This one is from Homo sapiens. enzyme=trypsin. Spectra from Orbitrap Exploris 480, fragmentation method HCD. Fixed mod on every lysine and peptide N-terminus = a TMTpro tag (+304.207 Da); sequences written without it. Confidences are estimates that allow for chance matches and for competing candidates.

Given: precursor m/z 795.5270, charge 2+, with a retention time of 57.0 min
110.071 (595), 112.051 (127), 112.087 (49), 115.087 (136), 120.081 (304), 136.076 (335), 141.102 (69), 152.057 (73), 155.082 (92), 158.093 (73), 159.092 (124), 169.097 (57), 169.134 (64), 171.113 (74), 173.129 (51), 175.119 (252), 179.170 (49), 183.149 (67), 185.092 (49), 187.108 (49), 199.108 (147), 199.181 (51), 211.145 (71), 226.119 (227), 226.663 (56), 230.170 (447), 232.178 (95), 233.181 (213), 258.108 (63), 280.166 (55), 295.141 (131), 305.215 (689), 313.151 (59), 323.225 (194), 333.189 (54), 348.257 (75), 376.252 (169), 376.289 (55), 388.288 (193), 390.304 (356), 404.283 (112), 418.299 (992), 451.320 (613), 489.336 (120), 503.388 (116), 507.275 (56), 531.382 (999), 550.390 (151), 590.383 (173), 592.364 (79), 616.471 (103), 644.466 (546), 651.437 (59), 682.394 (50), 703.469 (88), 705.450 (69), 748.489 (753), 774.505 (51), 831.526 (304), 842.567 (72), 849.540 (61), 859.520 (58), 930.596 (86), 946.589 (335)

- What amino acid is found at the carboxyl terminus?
  The residue is lysine (K).

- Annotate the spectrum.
  171.113 → internal-PT-CO
183.149 → internal-LP-CO
199.108 → internal-PT
211.145 → internal-LP
305.215 → intact tag
390.304 → a1
418.299 → b1
451.320 → y1
503.388 → a2
531.382 → b2
550.390 → y2
616.471 → a3
644.466 → b3
651.437 → y3
748.489 → y4
831.526 → y5-H2O
842.567 → b5
849.540 → y5
946.589 → y6

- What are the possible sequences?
  LLLPTPTVK (99%)

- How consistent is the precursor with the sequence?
  The error is -1.2 ppm, given a calculated m/z of 795.5279.

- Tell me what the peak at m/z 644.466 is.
  m/z 644.466 is identified as b3, representing the first 3 residues (LLL), charge 1+.

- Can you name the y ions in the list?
  y1, y2, y3, y4, y5 and y6.